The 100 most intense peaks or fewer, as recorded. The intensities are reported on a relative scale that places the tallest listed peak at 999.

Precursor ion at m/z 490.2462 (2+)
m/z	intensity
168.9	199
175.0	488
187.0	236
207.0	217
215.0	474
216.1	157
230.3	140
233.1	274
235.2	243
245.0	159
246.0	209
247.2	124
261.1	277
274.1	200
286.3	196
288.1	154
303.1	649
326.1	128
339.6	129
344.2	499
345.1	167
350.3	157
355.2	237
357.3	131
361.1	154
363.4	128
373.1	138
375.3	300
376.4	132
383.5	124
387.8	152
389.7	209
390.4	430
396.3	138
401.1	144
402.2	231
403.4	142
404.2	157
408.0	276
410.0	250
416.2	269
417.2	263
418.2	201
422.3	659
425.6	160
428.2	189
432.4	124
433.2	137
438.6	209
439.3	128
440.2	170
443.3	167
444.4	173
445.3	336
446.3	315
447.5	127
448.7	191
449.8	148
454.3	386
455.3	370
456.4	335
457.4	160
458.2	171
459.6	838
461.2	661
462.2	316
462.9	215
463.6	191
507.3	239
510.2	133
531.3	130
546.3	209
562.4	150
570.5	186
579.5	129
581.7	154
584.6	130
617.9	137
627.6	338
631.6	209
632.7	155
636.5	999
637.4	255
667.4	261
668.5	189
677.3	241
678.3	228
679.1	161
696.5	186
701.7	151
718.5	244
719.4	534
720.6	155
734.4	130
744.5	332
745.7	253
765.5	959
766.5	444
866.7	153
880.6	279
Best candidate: VDEYGLGAR [near certain, 99%]
Modifications: none | Chemical formula: C42H66N12O15 | Precursor error: +0.8 ppm | Explained intensity: 26% | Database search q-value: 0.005 | Measured neutral mass: 978.478 Da | Order not shown by the fragments: none
Assignments: 175.0 = y1, 187.0 = a2, 215.0 = b2, 246.0 = y2, 303.1 = y3, 326.1 = b3-18, 344.2 = b3, 416.2 = y4, 507.3 = b4, 636.5 = y6, 637.4 = y6 M+1, 677.3 = b6, 734.4 = b7, 765.5 = y7, 766.5 = y7 M+1, 880.6 = y8

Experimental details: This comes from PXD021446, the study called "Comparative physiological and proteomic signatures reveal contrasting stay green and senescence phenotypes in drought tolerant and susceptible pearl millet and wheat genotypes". The study covers Triticum aestivum and [Pennisetum] glaucum subsp. monodii. Sample details: extract: total protein, SDS-PAGE pre-fractionated, in-gel tryptic digest. Peptides were produced with trypsin as the protease. Acquisition details: instrument LTQ Orbitrap Elite, fragmentation CID. Fragment masses are of low resolution, good to about 0.5 m/z.